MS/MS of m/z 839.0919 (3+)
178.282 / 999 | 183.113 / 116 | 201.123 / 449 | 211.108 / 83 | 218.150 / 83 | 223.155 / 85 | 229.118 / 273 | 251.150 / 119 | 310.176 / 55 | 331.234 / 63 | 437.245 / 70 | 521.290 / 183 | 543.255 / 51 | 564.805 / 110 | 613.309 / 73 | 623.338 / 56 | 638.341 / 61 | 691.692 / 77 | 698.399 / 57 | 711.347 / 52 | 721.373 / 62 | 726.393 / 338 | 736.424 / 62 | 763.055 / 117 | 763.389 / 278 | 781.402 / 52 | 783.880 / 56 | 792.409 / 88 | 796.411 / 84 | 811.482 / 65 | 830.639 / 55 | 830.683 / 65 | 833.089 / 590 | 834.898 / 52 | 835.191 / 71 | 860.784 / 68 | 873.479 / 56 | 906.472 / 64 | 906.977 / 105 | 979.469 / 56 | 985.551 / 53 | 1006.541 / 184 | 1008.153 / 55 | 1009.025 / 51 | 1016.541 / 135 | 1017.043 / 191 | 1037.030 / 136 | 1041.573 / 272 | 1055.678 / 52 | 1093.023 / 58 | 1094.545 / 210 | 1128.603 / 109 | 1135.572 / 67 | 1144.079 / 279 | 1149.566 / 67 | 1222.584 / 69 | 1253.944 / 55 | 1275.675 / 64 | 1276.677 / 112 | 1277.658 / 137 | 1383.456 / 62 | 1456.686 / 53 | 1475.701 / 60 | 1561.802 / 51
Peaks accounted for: 218.150 = y2 +AK, 331.234 = y3 +L, 623.338 = y5 +YE, 736.424 = y6 +L, 873.479 = y7 +H, 437.245 = y7^2, 1041.573 = y9 +PA, 521.290 = y9^2, 1128.603 = y10 +S, 564.805 = y10^2, 1275.675 = y11 +F, 638.341 = y11^2, 1561.802 = y14 +NTA, 781.402 = y14^2, 906.472 = y16^2 +HI, 1037.030 = y19^2 +GGF, 1094.545 = y20^2 +D, 1144.079 = y21^2 +V, 763.055 = y21^3, 229.118 = b2 +EV, 1093.023 = b20^2, 1149.566 = b21^2 +L, 1135.572 = y21-NH3^2, 211.108 = b2-H2O, 310.176 = b3-H2O, 1222.584 = b12-H2O, 1456.686 = b14-H2O, 201.123 = a2, 833.089 = precursor-H2O^3, 223.155 = int(HI-CO), 251.150 = int(HI), 543.255 = int(HLYE), 711.347 = int(PAHLYE), 763.389 = y21^3+i, 906.977 = y16^2+i
Putative peptide: EVVDGGFHINTAFSPAHLYELAK
Confidence in the match: secure, 99%
Other contenders: none
Elemental formula: C116H171N29O34
Calculated mass: 2514.2543 Da
Share of listed intensity explained: 56%
Bonds covered: 13 of 22
Order not shown by the fragments: E1-V2, G5-F7, H8-I9, N10-A12, P15-A16, Y19-E20, A22-K23

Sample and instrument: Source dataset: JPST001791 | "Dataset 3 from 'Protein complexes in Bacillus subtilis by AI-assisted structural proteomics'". The sample comes from Bacillus subtilis subsp. subtilis str. 168. Sample details: strain: 168; material: cells, soluble proteome; treatment: in-cell crosslinking with DSSO; extract: crosslinked peptides enriched by cation exchange and size exclusion chromatography. The protease used was trypsin. Instrument = Orbitrap Fusion Lumos.